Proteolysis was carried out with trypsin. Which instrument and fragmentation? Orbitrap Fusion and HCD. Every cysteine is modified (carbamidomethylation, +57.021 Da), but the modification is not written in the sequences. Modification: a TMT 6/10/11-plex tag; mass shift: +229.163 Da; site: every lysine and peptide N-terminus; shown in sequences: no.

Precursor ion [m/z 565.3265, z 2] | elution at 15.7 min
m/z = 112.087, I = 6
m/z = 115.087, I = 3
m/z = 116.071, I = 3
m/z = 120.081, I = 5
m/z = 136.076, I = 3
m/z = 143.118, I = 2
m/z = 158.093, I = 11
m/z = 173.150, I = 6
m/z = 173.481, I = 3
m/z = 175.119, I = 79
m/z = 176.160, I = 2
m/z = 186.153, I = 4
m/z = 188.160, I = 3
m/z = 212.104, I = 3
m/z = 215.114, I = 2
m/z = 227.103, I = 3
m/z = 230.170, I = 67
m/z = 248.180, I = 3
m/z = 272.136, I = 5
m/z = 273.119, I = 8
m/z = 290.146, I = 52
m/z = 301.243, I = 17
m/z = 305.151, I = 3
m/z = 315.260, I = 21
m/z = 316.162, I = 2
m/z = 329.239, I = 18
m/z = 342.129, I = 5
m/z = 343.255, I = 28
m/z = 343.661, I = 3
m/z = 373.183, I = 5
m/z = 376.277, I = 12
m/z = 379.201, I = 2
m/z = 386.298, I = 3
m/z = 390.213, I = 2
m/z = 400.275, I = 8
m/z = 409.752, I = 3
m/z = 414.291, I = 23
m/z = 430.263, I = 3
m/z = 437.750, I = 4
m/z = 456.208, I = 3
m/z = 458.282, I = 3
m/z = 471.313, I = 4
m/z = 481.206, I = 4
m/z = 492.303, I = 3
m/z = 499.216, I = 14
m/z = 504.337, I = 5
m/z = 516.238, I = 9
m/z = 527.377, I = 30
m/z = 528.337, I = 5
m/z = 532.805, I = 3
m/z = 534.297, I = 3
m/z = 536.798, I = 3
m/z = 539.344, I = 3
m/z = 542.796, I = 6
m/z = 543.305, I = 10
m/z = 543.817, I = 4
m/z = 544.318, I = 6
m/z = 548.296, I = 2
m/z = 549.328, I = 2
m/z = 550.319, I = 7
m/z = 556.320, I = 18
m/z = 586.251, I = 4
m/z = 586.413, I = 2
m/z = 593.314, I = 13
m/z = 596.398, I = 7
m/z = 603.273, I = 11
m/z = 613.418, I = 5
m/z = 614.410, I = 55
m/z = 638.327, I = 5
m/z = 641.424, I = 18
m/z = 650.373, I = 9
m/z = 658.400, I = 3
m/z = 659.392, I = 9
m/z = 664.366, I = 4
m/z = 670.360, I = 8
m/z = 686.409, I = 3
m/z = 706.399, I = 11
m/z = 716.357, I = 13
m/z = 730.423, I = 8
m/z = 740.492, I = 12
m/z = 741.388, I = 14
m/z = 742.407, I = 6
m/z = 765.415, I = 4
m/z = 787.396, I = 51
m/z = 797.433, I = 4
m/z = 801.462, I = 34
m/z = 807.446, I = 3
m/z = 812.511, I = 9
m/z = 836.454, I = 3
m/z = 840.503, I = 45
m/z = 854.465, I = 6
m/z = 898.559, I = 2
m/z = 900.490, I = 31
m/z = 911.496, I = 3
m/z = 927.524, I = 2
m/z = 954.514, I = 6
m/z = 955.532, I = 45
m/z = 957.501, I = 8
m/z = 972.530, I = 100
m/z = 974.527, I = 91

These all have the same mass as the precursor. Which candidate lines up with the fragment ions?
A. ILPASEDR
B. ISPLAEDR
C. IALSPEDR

C = IALSPEDR.

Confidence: almost certain
Ions assigned: 112.09 -> R-NH3 immonium, 158.09 -> y1-NH3, 175.12 -> y1, 227.10 -> PE internal, 230.17 -> tag ion, 272.14 -> y2-H2O, 273.12 -> y2-NH3, 290.15 -> y2, 315.26 -> a1, 342.13 -> PED internal, 343.26 -> b1, 386.30 -> a2, 414.29 -> b2, 499.22 -> y4-NH3, 516.24 -> y4, 527.38 -> b3, 556.32 -> parent-H2O++, 586.25 -> y5-NH3, 586.41 -> a4, 596.40 -> b4-H2O, 603.27 -> y5, 614.41 -> b4, 716.36 -> y6, 787.40 -> y7, 812.51 -> a6, 840.50 -> b6, 955.53 -> b7
Probable second peptide in the scan: VAAGLVTGGR (2+, m/z 565.35): 390.21 -> y4, 400.28 -> b2, 471.31 -> b3, 528.34 -> b4, 641.42 -> b5, 730.42 -> y8, 740.49 -> b6, 801.46 -> y9, 898.56 -> b8